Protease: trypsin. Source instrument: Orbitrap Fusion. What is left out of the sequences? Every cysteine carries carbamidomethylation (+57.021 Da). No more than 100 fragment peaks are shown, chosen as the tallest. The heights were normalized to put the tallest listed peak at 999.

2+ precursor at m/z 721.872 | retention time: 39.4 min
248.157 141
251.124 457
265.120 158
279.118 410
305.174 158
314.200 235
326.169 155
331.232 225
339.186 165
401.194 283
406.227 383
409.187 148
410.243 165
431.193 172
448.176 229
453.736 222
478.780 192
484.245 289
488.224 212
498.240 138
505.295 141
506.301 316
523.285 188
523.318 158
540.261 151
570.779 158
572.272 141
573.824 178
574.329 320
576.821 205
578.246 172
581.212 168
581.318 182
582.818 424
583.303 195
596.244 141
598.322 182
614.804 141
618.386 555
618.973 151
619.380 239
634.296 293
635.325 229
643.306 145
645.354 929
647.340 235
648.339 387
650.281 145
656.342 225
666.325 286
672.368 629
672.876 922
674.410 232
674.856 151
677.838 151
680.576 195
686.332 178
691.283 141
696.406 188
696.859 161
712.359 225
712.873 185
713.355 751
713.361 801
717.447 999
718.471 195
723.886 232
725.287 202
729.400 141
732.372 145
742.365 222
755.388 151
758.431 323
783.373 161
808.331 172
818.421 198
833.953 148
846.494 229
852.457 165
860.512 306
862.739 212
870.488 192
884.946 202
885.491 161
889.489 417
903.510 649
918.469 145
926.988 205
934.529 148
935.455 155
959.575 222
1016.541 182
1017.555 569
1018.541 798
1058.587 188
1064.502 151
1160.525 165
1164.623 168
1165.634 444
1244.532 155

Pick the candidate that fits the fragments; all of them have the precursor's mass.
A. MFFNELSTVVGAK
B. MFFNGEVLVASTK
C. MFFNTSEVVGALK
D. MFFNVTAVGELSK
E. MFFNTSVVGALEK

MFFNGEVLVASTK, choice B. In terms of matched b and y ions, the counts are 6 for A, 12 for B, 7 for C, 6 for D and 6 for E.

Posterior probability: 0.99
Annotation: 248.157 (y2+), 251.124 (a2+), 279.118 (b2+), 406.227 (y4+), 409.187 (int(FFN)), 505.295 (y5+), 582.818 (y11++), 618.386 (y6+), 647.340 (y12-H2O++), 656.342 (y12++), 712.873 (parent-H2O++), 713.361 (parent-NH3++), 717.447 (y7+), 808.331 (b7-NH3+), 846.494 (y8+), 885.491 (y9-H2O+), 903.510 (y9+), 1017.555 (y10+), 1164.623 (y11+)